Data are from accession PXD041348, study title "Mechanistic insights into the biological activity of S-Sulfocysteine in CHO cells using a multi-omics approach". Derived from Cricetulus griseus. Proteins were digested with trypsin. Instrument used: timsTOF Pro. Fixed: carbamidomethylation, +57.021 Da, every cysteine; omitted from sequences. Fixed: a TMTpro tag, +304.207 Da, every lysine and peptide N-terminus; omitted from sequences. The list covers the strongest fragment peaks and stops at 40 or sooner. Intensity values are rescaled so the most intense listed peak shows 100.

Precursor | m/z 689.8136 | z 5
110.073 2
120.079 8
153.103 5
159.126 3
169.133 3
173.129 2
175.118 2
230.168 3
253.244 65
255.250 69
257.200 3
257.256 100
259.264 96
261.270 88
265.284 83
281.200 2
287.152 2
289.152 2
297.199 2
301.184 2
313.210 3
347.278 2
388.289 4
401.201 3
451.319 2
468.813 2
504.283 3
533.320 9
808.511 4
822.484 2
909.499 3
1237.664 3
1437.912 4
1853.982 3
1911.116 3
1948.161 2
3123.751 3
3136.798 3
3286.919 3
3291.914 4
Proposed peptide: N[Ammonia-loss]LKPVKPM[Oxidation]QFLGDEETVRK
Confidence: 0.25
Lower-ranked matches: NLKPVKPM[Oxidation]Q[Ammonia-loss]FLGDEETVRK (confidence 0.15)
Neutral mass: 3444.032 Da
Ion assignments (best match):
120.079  imm(F)
451.319  y1
533.320  y6 2+
1237.664  y8
1948.161  b9